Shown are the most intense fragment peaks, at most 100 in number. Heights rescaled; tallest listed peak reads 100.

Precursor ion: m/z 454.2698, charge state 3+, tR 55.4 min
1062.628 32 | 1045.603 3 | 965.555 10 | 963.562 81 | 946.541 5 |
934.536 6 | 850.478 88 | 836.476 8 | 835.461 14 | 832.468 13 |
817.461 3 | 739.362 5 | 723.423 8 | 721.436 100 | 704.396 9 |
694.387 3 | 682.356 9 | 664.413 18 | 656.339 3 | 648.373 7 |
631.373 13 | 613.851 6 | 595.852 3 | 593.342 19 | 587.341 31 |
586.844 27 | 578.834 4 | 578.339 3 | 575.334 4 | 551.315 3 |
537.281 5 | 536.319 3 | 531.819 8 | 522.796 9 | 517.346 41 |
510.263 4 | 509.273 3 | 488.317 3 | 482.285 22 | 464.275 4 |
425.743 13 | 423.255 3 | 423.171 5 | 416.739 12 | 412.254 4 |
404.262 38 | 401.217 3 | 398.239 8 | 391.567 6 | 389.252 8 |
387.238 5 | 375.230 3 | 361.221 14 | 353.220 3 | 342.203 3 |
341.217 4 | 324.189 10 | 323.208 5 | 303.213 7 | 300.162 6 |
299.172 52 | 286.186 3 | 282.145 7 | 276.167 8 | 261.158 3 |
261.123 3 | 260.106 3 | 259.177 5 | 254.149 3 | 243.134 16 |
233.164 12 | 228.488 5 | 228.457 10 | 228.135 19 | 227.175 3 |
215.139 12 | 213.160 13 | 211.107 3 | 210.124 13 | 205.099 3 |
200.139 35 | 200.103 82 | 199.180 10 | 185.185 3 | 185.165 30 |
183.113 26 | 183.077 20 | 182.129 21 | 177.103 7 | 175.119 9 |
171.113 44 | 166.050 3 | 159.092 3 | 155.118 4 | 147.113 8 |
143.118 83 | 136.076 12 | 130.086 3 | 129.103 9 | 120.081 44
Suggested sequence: VAQVLEGFITRK
Certainty: 99%
Modified residues: none
Monoisotopic mass: 1359.7874 Da
Precursor mass error: +0.1 ppm
Intensity explained: 75%
Organism: Homo sapiens
Observed mass: 1359.788 Da
Order not fixed by the main ion series: none
Annotated peaks:
ion	m/z
Imm-F	120.081
y1-18	129.103
y1-17	130.086
a2	143.118
y1	147.113
b2	171.113
internal GF-28	177.103
internal VL-28	185.165
internal AQ	200.103
internal QV-28	200.139
internal GF	205.099
internal VL	213.160
internal IT	215.139
internal QV	228.135
internal FI-28	233.164
internal LE	243.134
y4(2+)	259.177
internal FI	261.158
b3-17	282.145
y2-17	286.186
b3	299.172
y2	303.213
internal VLE-18	324.189
internal QVL	341.217
internal VLE	342.203
y6(2+)	361.221
y3-17	387.238
b4	398.239
y3	404.262
internal AQVL	412.254
y7-18(2+)	416.739
y7(2+)	425.743
y8(2+)	482.285
y4	517.346
y9(2+)	531.819
y10-18(2+)	586.844
y10-18(2+) iso1	587.341
y10(2+)	595.852
y11(2+)	631.373
y5	664.413
y6	721.436
y7-18	832.468
y7	850.478
y8-17	946.541
y8	963.562
y9-17	1045.603
y9	1062.628

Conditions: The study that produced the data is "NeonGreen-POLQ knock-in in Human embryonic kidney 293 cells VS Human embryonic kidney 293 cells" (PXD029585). The origin of the sample is Homo sapiens. Sample conditions: strain: HEK-293T; material: nuclear extract; extract: mNeonGreen-Trap immunoprecipitation. The protein sample was treated with trypsin for digestion. Which instrument and fragmentation? Orbitrap Exploris 480 and HCD.